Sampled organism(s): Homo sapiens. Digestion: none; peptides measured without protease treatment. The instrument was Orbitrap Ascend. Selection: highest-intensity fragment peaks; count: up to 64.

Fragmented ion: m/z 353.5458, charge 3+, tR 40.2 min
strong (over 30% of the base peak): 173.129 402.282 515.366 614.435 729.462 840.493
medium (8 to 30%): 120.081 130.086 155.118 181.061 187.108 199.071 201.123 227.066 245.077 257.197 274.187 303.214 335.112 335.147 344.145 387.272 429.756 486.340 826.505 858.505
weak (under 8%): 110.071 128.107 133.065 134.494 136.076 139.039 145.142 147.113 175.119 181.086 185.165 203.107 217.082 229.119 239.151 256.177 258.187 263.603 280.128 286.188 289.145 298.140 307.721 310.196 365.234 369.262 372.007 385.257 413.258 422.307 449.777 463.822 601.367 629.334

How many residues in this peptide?
The peptide is 9 residues long.

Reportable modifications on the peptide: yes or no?
Negative.

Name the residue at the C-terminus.
Lysine, K.

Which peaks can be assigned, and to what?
{"y1-NH3": 130.086, "y1": 147.113, "a2": 173.129, "b2": 201.123, "int. ED-CO": 217.082, "int. ED-H2O": 227.066, "int. VE": 229.119, "int. ED": 245.077, "int. VR": 256.177, "y4²⁺": 258.187, "y2-NH3": 286.188, "y2": 303.214, "y5²⁺": 307.721, "int. VED": 344.145, "y6²⁺": 365.234, "int. IVR": 369.262, "y3-NH3": 385.257, "y3": 402.282, "y7²⁺": 429.756, "y4": 515.366, "y5": 614.435, "y6": 729.462, "y7-H2O": 840.493, "y7": 858.505}

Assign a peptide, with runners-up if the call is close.
TVEDVIVRK (confident, 99%)

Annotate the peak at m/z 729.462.
Peak m/z 729.462 -> y6: the last 6 residues (DVIVRK), charge 1+.

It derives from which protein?
Bromodomain-containing protein 8 (BRD8, Q9H0E9), residues 91 to 99.